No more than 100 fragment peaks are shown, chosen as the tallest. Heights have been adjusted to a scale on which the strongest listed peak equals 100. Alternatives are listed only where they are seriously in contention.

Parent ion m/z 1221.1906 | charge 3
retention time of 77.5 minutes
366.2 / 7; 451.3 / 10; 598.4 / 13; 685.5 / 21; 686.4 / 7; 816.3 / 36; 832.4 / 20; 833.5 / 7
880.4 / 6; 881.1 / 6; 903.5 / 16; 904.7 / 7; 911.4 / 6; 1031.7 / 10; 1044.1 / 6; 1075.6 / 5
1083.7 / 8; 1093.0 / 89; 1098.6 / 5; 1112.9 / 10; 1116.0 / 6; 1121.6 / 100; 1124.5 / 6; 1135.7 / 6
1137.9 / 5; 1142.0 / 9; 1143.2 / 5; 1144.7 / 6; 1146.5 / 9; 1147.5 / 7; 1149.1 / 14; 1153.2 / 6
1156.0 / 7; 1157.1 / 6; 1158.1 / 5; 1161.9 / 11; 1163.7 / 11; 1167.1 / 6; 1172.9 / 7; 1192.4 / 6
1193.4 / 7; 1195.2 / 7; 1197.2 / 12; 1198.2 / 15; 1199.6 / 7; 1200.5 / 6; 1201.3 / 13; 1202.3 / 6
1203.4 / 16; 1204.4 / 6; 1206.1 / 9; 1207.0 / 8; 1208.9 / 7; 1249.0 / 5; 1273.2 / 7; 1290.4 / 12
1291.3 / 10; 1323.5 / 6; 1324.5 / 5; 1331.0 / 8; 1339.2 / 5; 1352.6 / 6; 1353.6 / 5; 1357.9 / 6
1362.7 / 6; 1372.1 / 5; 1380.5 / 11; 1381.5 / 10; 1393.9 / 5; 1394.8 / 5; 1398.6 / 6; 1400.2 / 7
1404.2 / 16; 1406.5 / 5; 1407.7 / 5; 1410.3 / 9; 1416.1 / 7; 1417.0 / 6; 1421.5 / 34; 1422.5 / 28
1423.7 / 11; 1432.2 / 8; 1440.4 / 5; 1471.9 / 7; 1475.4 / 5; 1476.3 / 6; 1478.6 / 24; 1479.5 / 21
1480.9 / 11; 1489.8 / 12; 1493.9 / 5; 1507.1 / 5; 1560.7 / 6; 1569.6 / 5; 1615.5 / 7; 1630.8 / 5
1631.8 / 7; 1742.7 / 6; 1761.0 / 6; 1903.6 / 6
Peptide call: [+304.2071]-QDEDS[+79.9663]DSEMGPPTEEPEEEDGAAFSFK[+304.2071], more likely than not / [+304.2071]-QDEDSDS[+79.9663]EMGPPTEEPEEEDGAAFSFK[+304.2071], less likely / [+304.2071]-QDEDSDSEMGPPT[+79.9663]EEPEEEDGAAFSFK[+304.2071], less likely
Positional isomers that this scan does not fully resolve.
Species: Mus musculus
Assignments, assuming the first: 816.3: y12++ | 1421.5: b9 | 1422.5: b9 M+1 | 1478.6: b10 | 1479.5: b10 M+1 | 685.5: y3 | 832.4: y4 | 903.5: y5 | 598.4: y2 | 1290.4: b8 | 1380.5: b10-H3PO4 or b22++ | 451.3: y1 | 1031.7: y7 | 1291.3: b8 M+1 | 1146.5: y8 | 1331.0: b22-H3PO4++ | 1147.5: y8 M+1 | 833.5: y4 M+1 | 904.7: y5 M+1 | 686.4: y3 M+1 | 1044.1: y16++ | 880.4: y13++ | 1323.5: b9-H3PO4 | 1192.4: b8-H3PO4 | 1630.8: y12 | 1406.5: b23-H2O++ | 1324.5: b9-H3PO4 M+1

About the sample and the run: Derived from Mus musculus. Sample conditions: strain: Collaborative Cross strains (mixed in multiplex); material: kidney; treatment: fasted 6 hours; extract: Fe-NTA phosphopeptide enrichment; multiplexed samples: male and female mice of 58 Collaborative Cross strains plus pooled reference. Digestion was done with trypsin. These are CID spectra. Fragments were measured at unit resolution, so match them within 0.5 m/z.